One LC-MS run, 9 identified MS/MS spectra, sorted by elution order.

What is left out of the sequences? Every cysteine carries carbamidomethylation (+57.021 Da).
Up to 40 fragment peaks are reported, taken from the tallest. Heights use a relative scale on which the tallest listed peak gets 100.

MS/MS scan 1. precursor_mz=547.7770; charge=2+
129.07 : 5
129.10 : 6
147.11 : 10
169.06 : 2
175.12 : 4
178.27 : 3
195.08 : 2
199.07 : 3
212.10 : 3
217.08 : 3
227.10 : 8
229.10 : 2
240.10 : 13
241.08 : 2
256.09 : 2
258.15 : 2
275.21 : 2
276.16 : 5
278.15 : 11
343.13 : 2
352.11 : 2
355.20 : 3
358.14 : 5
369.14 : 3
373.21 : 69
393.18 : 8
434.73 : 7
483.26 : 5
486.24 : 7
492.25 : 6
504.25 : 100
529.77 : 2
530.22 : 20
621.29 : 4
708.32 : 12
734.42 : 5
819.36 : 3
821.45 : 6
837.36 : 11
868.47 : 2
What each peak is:
y1-H2O: 129.10
y1: 147.11
b2-H2O: 169.06
b3-H2O: 256.09
y2: 275.21
b4-H2O: 343.13
y10++: 483.26
y7: 734.42
y8: 821.45
Suggested sequence: (ac)-SGSSSVAAMKK, probability 0.90
Calculated mass: 1093.5438 Da
Protein match: Guanine nucleotide-binding protein G(I)/G(S)/G(O) subunit gamma-5 (Gng5, Q80SZ7)
Measured neutral mass: 1093.539 Da
Residues whose order the peaks leave open: G2-S3, S5-M9

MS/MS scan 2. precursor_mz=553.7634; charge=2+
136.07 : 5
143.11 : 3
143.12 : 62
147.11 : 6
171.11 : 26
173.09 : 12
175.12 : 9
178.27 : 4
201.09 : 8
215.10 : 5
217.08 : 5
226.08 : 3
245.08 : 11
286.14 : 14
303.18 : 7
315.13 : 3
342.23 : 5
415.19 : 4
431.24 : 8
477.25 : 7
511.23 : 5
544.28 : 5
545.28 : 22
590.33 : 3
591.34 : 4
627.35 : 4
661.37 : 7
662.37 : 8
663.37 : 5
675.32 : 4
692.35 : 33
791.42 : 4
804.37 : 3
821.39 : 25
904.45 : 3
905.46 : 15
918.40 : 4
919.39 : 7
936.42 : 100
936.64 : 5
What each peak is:
a2: 143.12
b2: 171.11
y1: 175.12
VD internal: 215.10
DE-CO internal: 217.08
DE internal: 245.08
b3: 286.14
y2: 303.18
b4: 415.19
y3: 431.24
y4: 545.28
y5-NH3: 675.32
y5: 692.35
y6-NH3: 804.37
y6: 821.39
y7-H2O: 918.40
y7-NH3: 919.39
y7: 936.42
Suggested sequence: AVDEFNQQR, probability 0.99
Calculated mass: 1105.5152 Da
Protein match: Aldehyde oxidase 3 (Aox3, G3X982)
Measured neutral mass: 1105.512 Da
Residues whose order the peaks leave open: A1-V2

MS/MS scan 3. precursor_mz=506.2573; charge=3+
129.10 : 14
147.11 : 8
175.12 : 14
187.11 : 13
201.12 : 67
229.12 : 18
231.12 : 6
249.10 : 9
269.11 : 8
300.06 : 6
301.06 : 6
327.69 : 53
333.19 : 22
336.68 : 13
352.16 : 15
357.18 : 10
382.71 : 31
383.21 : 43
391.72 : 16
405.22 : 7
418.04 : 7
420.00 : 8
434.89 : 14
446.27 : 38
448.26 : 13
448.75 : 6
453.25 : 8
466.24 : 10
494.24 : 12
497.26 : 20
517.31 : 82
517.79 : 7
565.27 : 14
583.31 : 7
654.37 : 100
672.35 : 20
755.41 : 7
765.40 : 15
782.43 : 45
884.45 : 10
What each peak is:
y1-H2O: 129.10
y1: 147.11
a2: 187.11
y6++: 336.68
b3: 352.16
y7++: 405.22
y11+++: 434.89
y9++: 517.79
y10++: 583.31
y6: 672.35
Suggested sequence: DVHMPKHPELADK, probability 0.90
Calculated mass: 1515.7504 Da
Measured neutral mass: 1515.750 Da
Residues whose order the peaks leave open: D1-V2, P5-K6, P8-D12
Likely also present: DIQHAISAR/2 at m/z 505.77, with y1 175.12, b2 229.12, y3 333.19, b3 357.18, y4 446.27, b4 494.24, y5 517.31, b5 565.27, y6 654.37, y7 782.43

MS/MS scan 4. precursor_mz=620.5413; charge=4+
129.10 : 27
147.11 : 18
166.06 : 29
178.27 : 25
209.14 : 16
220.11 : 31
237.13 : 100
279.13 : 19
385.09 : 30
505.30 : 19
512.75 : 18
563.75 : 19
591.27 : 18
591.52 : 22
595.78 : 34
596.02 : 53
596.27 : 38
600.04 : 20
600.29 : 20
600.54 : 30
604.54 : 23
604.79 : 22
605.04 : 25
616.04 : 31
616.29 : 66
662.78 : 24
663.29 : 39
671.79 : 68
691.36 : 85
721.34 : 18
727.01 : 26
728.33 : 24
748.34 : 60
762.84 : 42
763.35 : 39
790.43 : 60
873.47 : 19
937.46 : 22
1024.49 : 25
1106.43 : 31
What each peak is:
y1-H2O: 129.10
y1: 147.11
a2: 209.14
b2: 237.13
y4: 505.30
y9++: 512.75
b9++: 563.75
y20++++: 595.78
y20++++ M+1: 596.02
y20++++ M+2: 596.27
precursor-CH4SO++++: 604.54
precursor-CH4SO++++ M+1: 604.79
precursor-CH4SO++++ M+2: 605.04
precursor-H2O++++: 616.04
precursor-NH3++++: 616.29
b11-H2O++: 662.78
b11++: 671.79
y6: 691.36
b12++: 728.33
y19+++: 748.34
b13-H2O++: 762.84
y7: 790.43
y8-CH4SO: 873.47
y8: 937.46
y9: 1024.49
Suggested sequence: VHTVRDEECSELSM(ox)VADKTEK, probability 0.99
Calculated mass: 2478.1367 Da
Measured neutral mass: 2478.136 Da
Residues whose order the peaks leave open: T3-C9, S10-E11, A16-D17, K18-E20

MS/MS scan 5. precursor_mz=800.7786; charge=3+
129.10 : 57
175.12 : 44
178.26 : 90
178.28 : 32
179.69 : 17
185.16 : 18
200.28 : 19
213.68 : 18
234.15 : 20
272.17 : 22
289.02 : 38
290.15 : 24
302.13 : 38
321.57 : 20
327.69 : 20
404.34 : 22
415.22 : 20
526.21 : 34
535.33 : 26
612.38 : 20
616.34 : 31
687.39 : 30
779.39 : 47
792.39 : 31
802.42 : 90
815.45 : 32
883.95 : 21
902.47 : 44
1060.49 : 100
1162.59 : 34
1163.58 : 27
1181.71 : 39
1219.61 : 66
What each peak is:
y1: 175.12
y2: 290.15
b6-H2O: 612.38
y5: 616.34
y6: 687.39
y7: 815.45
y8: 902.47
y10: 1162.59
b12: 1181.71
y11: 1219.61
Suggested sequence: KVISTTKAPAAIGPYSQAVQVDR, probability 0.90
Calculated mass: 2399.3173 Da
Protein match: 2-iminobutanoate/2-iminopropanoate deaminase (Rida, P52760)
Measured neutral mass: 2399.314 Da
Residues whose order the peaks leave open: K1-I12, P14-Y15, V19-V21

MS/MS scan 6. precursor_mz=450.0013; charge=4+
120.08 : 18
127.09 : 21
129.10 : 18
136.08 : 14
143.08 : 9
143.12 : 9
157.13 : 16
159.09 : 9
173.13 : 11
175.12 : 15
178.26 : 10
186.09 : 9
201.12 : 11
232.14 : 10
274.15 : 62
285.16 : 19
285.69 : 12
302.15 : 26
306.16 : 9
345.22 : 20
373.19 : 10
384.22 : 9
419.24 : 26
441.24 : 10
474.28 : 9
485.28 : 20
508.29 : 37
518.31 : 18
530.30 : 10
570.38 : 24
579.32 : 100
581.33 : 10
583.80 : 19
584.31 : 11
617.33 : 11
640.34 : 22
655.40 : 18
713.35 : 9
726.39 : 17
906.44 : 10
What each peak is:
y1: 175.12
y2: 306.16
y3: 419.24
y4: 518.31
b10++: 583.80
b11++: 640.34
Suggested sequence: ICREEVKPPGIVIMR, probability 0.90
Calculated mass: 1795.9801 Da
Protein match: Phytanoyl-CoA dioxygenase, peroxisomal (Phyh, O35386)
Measured neutral mass: 1795.976 Da
Residues whose order the peaks leave open: I1-G10

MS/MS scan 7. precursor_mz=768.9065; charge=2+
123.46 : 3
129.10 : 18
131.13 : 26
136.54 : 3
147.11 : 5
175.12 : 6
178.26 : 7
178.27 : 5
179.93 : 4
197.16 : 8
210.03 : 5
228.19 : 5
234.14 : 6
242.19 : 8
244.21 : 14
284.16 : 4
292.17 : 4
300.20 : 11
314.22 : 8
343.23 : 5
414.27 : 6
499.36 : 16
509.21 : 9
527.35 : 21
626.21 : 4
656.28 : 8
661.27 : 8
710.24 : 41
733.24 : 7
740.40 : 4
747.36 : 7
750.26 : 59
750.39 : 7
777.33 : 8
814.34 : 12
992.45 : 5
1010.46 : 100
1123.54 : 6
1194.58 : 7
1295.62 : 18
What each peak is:
y1-H2O: 129.10
y1: 147.11
y2: 234.14
b2: 242.19
PVS internal: 284.16
b3: 343.23
b4: 414.27
a5: 499.36
y4: 509.21
b5: 527.35
y5: 656.28
y7: 814.34
y9-H2O: 992.45
y9: 1010.46
y10: 1123.54
y11: 1194.58
y12: 1295.62
Suggested sequence: KLTAIPVSAFCDSK, probability 0.99
Calculated mass: 1535.8018 Da
Protein match: Kynurenine--oxoglutarate transaminase 3 (Kyat3, Q71RI9)
Measured neutral mass: 1535.798 Da
Residues whose order the peaks leave open: K1-L2, P6-V7, S8-A9, C11-D12

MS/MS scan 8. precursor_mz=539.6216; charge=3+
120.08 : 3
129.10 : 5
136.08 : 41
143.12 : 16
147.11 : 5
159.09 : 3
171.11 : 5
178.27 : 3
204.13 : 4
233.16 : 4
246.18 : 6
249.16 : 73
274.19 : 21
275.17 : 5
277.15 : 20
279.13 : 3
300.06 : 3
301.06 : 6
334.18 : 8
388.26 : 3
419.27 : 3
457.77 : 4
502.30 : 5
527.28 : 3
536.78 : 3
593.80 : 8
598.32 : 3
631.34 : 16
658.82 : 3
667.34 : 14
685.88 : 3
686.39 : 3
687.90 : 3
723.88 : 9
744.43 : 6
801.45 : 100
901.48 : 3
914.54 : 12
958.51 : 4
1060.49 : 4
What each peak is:
imm F: 120.08
a2: 143.12
imm W: 159.09
b2: 171.11
y2: 274.19
y9++: 536.78
y10++: 593.80
y11-NH3++: 658.82
y11++: 667.34
y12++: 723.88
y7: 901.48
y8: 958.51
Suggested sequence: GIIFNNGPTWKDVR, probability 0.99
Calculated mass: 1615.8471 Da
Protein match: Cytochrome P450 2E1 (Cyp2e1, Q05421)
Measured neutral mass: 1615.843 Da
Residues whose order the peaks leave open: G1-I2, P8-D12, V13-R14
Likely also present: YLGIENLAGK/2 at m/z 539.30, with y1 147.11, y2 204.13, b2 277.15, b3 334.18, y4 388.26, y5 502.30, y6 631.34, y7 744.43, y8 801.45

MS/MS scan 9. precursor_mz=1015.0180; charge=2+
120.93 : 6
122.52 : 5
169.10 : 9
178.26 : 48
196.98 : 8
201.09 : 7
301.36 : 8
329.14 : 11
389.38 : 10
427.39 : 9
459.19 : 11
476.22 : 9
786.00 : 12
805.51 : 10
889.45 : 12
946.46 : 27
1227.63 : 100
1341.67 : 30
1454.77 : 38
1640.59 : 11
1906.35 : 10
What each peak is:
PA internal: 169.10
EA internal: 201.09
b3: 329.14
b4-NH3: 459.19
b4: 476.22
y9: 889.45
y10: 946.46
y13: 1227.63
y14: 1341.67
y15: 1454.77
Suggested sequence: QEAFVLNPAIGPEGLSGSSR, probability 0.90
Calculated mass: 2028.0276 Da
Protein match: Glucokinase regulatory protein (Gckr, Q91X44)
Measured neutral mass: 2028.021 Da
Residues whose order the peaks leave open: Q1-A3, P8-I10, P12-R20

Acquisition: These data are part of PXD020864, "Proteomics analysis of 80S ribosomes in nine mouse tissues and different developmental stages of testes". The sample was obtained from Mus musculus. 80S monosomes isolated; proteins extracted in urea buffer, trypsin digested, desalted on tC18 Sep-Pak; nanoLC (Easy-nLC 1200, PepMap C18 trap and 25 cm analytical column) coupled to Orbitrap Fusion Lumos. The sample: material: liver; time: adult; extract: 80S ribosome (monosome) proteins. For digestion, trypsin was used. Mass spectrometer Orbitrap Fusion Lumos, fragmentation HCD.